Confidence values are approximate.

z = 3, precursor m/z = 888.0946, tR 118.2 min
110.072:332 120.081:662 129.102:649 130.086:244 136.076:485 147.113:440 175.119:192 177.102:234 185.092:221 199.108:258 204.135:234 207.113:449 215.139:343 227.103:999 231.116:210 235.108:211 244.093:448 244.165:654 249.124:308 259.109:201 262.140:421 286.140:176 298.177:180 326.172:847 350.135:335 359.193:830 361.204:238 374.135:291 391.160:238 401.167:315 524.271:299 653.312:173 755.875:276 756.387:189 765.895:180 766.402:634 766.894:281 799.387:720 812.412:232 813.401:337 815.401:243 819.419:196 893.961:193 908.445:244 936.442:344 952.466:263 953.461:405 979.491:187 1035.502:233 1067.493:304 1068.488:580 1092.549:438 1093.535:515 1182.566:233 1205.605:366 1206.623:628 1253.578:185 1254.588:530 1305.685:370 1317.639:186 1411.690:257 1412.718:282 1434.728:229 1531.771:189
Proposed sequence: LGDDPNTYYIVGTAFVHPEEAEPK (firm, 99%)
Modifications: none | Molecular formula: C121H176N28O40 | Theoretical neutral mass: 2661.2599 Da | Mass error: +0.8 ppm | Intensity explained: 29% | Residues whose order the peaks leave open: L1-D3, P5-Y8, G12-A14, P18-E22
Assigned peaks: 110.072 is imm H; 120.081 is imm F; 129.102 is y1-H2O+; 130.086 is y1-NH3+; 136.076 is imm Y; 147.113 is y1+; 244.165 is y2+; 286.140 is b3+; 401.167 is b4+; 755.875 is y14++; 799.387 is y7+; 812.412 is y15++; 893.961 is y16++; 936.442 is y8+; 1035.502 is y9+; 1182.566 is y10+; 1411.690 is y13+

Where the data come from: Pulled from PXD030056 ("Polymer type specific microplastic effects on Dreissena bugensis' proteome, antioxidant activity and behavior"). Species of origin: Dreissena rostriformis bugensis. The digesting enzyme was trypsin. The data come from Q Exactive HF-X.